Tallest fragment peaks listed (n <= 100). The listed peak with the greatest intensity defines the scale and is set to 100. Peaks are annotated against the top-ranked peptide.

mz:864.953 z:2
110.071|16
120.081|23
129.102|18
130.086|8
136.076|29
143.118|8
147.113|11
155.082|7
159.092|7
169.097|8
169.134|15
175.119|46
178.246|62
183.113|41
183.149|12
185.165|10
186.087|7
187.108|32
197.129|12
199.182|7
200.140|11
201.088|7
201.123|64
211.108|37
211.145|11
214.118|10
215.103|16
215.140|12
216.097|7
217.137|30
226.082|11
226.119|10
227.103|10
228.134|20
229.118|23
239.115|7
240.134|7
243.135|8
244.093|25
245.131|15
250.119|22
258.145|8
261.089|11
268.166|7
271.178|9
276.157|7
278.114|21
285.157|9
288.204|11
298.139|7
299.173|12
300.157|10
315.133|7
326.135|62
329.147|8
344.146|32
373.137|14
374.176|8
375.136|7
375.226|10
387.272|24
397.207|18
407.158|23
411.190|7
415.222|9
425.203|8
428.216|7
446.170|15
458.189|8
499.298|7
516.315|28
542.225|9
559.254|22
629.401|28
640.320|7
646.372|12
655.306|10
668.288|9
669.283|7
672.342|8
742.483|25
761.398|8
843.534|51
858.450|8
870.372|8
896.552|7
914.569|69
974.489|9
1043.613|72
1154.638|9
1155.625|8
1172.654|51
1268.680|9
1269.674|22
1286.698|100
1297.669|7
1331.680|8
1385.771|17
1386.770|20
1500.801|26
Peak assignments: y1 at 175.119, int(VD-28) at 187.108, int(TL-18) at 197.129, int(EA) at 201.088, a2 at 201.123, b2-18 at 211.108, int(VN) at 214.118, int(VD) at 215.103, int(TL) at 215.140, int(NE-28) at 216.097, int(NE-18) at 226.082, b2 at 229.118, int(LE) at 243.135, int(NE) at 244.093, y2-17 at 271.178, y2 at 288.204, b3-18 at 326.135, int(DVN) at 329.147, b3 at 344.146, int(NEE) at 373.137, y3 at 387.272, int(EATL) at 415.222, b4-18 at 425.203, int(VDVN) at 428.216, int(DVNE) at 458.189, y4 at 516.315, y5 at 629.401, b6-18 at 668.288, y6 at 742.483, y7 at 843.534, y8-18 at 896.552, y8 at 914.569, y9 at 1043.613, y10-18 at 1154.638, y10-17 at 1155.625, y10 at 1172.654, y11-18 at 1268.680, y11-17 at 1269.674, y11 at 1286.698, y12 at 1385.771, y12+i at 1386.770, y13 at 1500.801
Peptide candidates:
- EVDVNEEATLLEVLR	0.99
Molecular formula: C74H125N19O28; Matched intensity: 59%; Backbone bonds with an ion: 13 of 14; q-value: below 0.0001; Order not shown by the fragments: E1-V2

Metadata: Source organism: Moorella thermoacetica ATCC 39073. Conditions of this sample: strain: ATCC 39073. The digesting enzyme was trypsin. Spectra from Orbitrap Fusion Lumos, fragmentation method HCD.